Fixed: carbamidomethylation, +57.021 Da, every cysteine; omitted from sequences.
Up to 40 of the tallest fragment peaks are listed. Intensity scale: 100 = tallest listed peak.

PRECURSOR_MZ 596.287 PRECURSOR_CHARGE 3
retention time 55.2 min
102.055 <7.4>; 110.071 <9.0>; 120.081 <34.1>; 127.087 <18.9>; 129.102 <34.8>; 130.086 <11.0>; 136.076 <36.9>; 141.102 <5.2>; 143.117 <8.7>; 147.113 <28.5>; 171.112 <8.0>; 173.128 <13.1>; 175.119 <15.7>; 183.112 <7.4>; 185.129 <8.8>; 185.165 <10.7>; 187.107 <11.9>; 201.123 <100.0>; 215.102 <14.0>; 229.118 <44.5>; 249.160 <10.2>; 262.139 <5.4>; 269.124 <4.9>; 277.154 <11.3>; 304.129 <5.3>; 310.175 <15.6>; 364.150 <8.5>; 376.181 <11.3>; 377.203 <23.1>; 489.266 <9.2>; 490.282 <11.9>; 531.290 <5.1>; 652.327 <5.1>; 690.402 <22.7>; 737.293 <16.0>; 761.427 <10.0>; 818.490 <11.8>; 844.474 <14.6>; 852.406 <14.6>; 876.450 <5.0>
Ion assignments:
- y(1), 147.113
- y(2), 262.139
- y(3), 376.181
- y(4), 489.266
- y(5), 652.327
- y(7), 852.406
- b(7), 737.293
- y(1)-H2O, 129.102
- y(1)-NH3, 130.086
- int AEY, 364.150
- E immonium, 102.055
- H immonium, 110.071
- Y immonium, 136.076
Hits:
- GDHNAQNVVAEYLNDK (high, 90%)
Share of listed intensity explained: 30%; Cleavages seen: 7 of 15; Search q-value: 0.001; Neutral mass: 1785.839 Da

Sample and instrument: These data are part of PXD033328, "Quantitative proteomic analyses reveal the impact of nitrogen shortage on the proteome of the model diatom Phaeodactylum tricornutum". Sample source (organism): Phaeodactylum tricornutum. Recorded for this sample: strain: Pt1 CCMP2561; material: cells; time: 7 days. The digestion used trypsin. Acquisition details: instrument Q Exactive HF, fragmentation HCD.